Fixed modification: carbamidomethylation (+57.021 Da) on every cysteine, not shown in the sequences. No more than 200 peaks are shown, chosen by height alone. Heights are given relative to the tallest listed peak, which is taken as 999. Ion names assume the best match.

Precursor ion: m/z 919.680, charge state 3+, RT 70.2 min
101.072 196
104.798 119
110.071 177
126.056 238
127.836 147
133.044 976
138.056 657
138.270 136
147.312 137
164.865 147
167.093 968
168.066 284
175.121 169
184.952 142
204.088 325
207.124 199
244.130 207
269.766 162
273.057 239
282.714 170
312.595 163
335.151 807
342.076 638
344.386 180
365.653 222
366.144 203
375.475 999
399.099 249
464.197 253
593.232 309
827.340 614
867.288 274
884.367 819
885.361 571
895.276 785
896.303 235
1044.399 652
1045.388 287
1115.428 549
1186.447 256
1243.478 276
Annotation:
- immonium C(cam), 133.044
- y7, 884.367
- y2, 335.151
- y8, 1044.399
- y6, 827.340
- y9, 1115.428
- y4, 593.232
- y11, 1243.478
- y3, 464.197
- y5²⁺, 365.653
- immonium Q, 101.072
- immonium H, 110.071
- y1, 175.121
Best candidate: [Acetyl]-CECGPGGHVTCQEGAACGPHEECR
Posterior probability: 90%
Monoisotopic mass: 2756.0254 Da | Share of listed intensity explained: 40% | Source protein: IgGFc-binding protein (FCGBP, Q9Y6R7) | Location: 4817-4840 | Taxon: Homo sapiens | Neutral mass: 2756.018 Da

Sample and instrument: Origin (species): Homo sapiens. The sample: material: induced sputum supernatant. The proteins were cleaved with trypsin. Precursors were fragmented using HCD.